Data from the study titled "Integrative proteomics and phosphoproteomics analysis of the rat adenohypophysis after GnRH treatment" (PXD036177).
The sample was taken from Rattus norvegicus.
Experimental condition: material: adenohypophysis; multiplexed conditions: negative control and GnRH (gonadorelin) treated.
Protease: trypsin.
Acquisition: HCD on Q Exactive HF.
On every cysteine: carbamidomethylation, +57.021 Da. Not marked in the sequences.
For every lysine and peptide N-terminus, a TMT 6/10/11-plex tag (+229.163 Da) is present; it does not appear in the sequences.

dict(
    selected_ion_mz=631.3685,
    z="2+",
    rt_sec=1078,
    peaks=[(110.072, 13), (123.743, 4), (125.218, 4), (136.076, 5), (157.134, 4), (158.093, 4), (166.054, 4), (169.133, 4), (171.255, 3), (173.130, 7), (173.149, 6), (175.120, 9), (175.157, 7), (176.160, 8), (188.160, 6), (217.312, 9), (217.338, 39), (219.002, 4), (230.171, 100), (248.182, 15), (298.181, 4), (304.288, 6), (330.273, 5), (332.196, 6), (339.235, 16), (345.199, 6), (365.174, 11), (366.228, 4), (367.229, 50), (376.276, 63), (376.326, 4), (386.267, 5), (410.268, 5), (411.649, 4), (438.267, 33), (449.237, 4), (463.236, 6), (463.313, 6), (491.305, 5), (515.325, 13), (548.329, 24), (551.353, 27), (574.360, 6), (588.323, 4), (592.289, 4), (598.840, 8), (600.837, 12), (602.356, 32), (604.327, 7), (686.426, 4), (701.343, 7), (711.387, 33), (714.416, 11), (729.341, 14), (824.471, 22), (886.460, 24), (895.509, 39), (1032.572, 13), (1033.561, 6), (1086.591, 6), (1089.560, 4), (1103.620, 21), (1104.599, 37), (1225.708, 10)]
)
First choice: HALYGDK (99%)
Mods: only the fixed ones
Chemical formula: C52[13C]8H94N12[15N]2O15
Mass error: -0.6 ppm
Backbone bonds with an ion: 6 of 6
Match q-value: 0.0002
Source protein: Regulation of nuclear pre-mRNA domain-containing protein 1A (RGD1307374_predicted, A6J2K6)
Residues: 232-238
Taxon: Rattus norvegicus
Neutral mass: 1260.722 Da
Assignments:
110.07	H immonium
136.08	Y immonium
230.17	intact tag
339.24	a(1)
367.23	b(1)
376.28	y(1)
410.27	a(2)
438.27	b(2)
491.31	y(2)
548.33	y(3)
551.35	b(3)
711.39	y(4)
714.42	b(4)
824.47	y(5)
886.46	b(6)
895.51	y(6)